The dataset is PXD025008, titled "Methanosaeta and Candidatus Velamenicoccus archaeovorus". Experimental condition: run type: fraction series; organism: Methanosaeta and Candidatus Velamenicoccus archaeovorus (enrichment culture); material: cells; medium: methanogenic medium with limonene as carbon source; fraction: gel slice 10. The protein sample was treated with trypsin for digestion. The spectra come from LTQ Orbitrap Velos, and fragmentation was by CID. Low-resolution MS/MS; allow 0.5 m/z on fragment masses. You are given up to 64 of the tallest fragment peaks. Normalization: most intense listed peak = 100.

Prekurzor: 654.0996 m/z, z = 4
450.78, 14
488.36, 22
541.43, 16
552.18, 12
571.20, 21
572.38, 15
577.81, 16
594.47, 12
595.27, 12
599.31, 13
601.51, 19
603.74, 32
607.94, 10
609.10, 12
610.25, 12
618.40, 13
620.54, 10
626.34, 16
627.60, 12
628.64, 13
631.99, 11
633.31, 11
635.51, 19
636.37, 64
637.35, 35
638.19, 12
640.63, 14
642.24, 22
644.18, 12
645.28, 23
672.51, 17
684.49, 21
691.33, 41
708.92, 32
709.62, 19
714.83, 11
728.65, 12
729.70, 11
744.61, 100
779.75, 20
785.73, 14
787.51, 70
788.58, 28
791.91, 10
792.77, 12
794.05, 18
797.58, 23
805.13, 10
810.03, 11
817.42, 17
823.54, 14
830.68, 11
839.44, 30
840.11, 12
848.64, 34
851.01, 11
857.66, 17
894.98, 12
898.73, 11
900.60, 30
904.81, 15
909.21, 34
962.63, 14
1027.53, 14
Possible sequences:
* AGDEVVLLDDVATTGGSLIDAIEVLK (firm, 99%)
Modifications: none; Cleavages seen: 11 of 25; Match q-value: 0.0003; Order not shown by the fragments: A1-V6, T13-L18, E23-K26
Annotated peaks: 488.36 -> y(4); 571.20 -> b(6); 601.51 -> y(5); 672.51 -> y(6); 684.49 -> b(7); 691.33 -> b(14)-H2O++; 708.92 -> y(14)++; 744.61 -> y(15)++; 787.51 -> y(7); 788.58 -> y(7) iso1; 794.05 -> y(16)++; 797.58 -> b(8); 848.64 -> b(18)-H2O++; 857.66 -> b(18)++; 900.60 -> y(8); 909.21 -> y(18)++; 1027.53 -> b(10)